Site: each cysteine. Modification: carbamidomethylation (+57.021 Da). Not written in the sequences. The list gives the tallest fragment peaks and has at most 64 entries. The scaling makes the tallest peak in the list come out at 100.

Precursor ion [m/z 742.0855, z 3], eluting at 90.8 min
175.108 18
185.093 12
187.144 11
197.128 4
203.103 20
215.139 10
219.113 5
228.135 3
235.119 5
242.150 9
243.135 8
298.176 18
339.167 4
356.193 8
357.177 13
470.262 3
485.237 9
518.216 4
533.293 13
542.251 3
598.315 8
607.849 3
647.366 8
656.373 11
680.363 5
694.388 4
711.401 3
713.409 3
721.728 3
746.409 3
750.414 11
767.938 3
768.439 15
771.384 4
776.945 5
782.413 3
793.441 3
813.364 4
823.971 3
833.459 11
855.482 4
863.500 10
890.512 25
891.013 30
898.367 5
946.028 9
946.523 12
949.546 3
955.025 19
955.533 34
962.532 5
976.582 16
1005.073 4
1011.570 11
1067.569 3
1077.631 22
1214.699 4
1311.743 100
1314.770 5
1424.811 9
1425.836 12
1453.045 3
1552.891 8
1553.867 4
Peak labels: y11 (1311.74), y16(2+) M+1 (955.53), y15(2+) M+1 (891.01), y15(2+) (890.51), y9 (1077.63), b2 (203.10), y16(2+) (955.03), b3-H2O (298.18), a2 (175.11), y8 (976.58), y13-NH3(2+) (768.44), int IEN (357.18), y16-NH3(2+) (946.52), b2-H2O (185.09), y17(2+) (1011.57), y11(2+) (656.37), y6 (750.41), int TI-CO (187.14), int TI (215.14), y7 (863.50), y12 (1424.81), int IQ (242.15), y16-H2O(2+) (946.03), int ENIQ (485.24), y11-H2O(2+) (647.37), y13 (1552.89), int IE (243.14), int NIQ (356.19), y13(2+) (776.95), int PH (235.12), int IEN-H2O (339.17), y10 (1214.70), int TI-H2O (197.13), int IENI (470.26), y13-H2O(2+) (767.94), b5-NH3 (542.25), b7-H2O (782.41), int NI (228.14), y10(2+) (607.85)
Possible sequences:
1. TTIENIQLPHTLLSRFDLI (99%)
Modifications: none
Calculated mass: 2223.2263 Da
Bonds covered: 11 of 18
Source protein: DNA replication licensing factor MCM4 (MCM4, P33991)
Location: 629-647
Taxon: Homo sapiens
Precursor neutral mass: 2223.235 Da
Residues whose order the peaks leave open: N5-I6, S14-I19

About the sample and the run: The biological source of the sample is Homo sapiens. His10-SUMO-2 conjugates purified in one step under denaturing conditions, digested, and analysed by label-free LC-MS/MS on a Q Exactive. Sample conditions: strain: U2OS; treatment: untreated; time: 0 h; extract: His10-SUMO-2 conjugate purification (denaturing). Dissociation method: HCD.